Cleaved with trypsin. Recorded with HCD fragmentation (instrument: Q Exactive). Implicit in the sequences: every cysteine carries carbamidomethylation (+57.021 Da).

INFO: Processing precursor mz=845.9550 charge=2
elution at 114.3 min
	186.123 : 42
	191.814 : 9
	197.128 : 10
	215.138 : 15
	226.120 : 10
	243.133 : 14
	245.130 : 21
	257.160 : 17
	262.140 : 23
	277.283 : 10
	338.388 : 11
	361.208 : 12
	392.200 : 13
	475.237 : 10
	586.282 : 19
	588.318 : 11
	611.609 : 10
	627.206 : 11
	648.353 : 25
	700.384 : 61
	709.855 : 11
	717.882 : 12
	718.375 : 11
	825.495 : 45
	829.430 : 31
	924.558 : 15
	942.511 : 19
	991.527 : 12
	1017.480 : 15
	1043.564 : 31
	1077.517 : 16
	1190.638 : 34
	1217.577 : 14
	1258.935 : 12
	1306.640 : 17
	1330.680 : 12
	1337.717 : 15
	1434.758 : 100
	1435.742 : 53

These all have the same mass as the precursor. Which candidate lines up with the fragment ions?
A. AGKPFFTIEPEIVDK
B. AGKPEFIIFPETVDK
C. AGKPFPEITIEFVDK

A, i.e. AGKPFFTIEPEIVDK. Matching the b and y ions to the spectrum gives 14 for A, 7 for B and 8 for C.

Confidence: 99%
Peak assignments: internal GK (186.123), internal TI-18 (197.128), internal TI (215.138), internal IE (243.133), internal PF (245.130), b_3 (257.160), y_2 (262.140), y_3 (361.208), internal PFF (392.200), b_6 (648.353), y_6 (700.384), y_12^2+ (717.882), y_7 (829.430), y_8 (942.511), b_9 (991.527), y_9 (1043.564), y_10 (1190.638), b_12 (1330.680), y_11 (1337.717), y_12 (1434.758)